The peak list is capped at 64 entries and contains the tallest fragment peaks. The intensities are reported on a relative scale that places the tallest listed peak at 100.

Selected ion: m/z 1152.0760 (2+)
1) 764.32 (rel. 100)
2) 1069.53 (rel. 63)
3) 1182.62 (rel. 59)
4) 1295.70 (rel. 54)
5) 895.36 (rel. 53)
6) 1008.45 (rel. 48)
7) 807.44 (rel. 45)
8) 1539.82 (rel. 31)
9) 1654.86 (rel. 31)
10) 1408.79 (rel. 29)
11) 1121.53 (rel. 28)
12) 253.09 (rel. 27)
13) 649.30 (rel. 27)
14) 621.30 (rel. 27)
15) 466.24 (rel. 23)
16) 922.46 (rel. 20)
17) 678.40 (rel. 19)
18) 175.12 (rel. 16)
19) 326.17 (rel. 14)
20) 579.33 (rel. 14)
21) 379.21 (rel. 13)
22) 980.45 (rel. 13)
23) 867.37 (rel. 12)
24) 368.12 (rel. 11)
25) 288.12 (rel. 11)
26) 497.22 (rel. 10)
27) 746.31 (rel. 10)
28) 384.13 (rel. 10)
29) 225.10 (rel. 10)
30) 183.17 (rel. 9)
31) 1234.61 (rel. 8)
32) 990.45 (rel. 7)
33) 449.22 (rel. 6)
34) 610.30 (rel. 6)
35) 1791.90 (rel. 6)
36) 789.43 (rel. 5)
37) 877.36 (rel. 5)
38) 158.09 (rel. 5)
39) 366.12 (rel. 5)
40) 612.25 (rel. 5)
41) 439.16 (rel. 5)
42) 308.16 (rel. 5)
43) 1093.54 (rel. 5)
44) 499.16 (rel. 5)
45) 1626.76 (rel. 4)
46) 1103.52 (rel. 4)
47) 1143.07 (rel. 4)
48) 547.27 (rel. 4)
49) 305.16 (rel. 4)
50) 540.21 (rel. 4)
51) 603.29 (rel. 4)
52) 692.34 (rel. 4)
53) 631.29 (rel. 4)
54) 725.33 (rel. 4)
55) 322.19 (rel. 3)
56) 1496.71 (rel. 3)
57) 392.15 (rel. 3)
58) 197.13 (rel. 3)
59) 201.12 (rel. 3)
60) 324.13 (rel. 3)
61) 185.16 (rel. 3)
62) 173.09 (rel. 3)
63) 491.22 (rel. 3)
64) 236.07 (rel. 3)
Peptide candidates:
1. [Gln->pyro-Glu]-QLTADHDMLLIFDEVISGFR | 0.99
Elemental formula: C104H159N25O32S; Calculated mass: 2302.1304 Da; Intensity explained: 94%
Matched peaks:
764.32,b7
1069.53,y9
1182.62,y10
1295.70,y11
895.36,b8
1008.45,b9
807.44,y7
1539.82,y13
1654.86,y14
1408.79,y12
1121.53,b10
253.09,int DH
649.30,b6
621.30,a6
466.24,y4
922.46,y8
678.40,y6
175.12,y1
326.17,b3
579.33,y5
379.21,y3
980.45,a9
867.37,a8
368.12,int DHD
288.12,int TAD
497.22,int HDML
746.31,b7-18
384.13,int HDM
225.10,int DH-28
1234.61,b11
449.22,y4-17
1791.90,y15
789.43,y7-18
877.36,b8-18
158.09,y1-17
439.16,int ADHD
308.16,b3-18
1093.54,a10
499.16,int DHDM
1103.52,b10-18
1143.07,p-18^2+
305.16,y2-17
631.29,b6-18
322.19,y2
1496.71,b13
392.15,int FDE
197.13,a2
201.12,int IS
324.13,int ADH
173.09,int TA
491.22,int FDEV

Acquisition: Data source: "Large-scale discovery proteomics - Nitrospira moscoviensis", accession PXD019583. The analysed material came from Nitrospira moscoviensis. Sample details: strain: M-1; genome: NZ_CP011801.1; material: cells; medium: NOB mineral salts medium with nitrite; setting: membrane bioreactor, steady state; extract: membrane protein fraction (DDM solubilised). Proteins were digested with trypsin. Run on Q Exactive.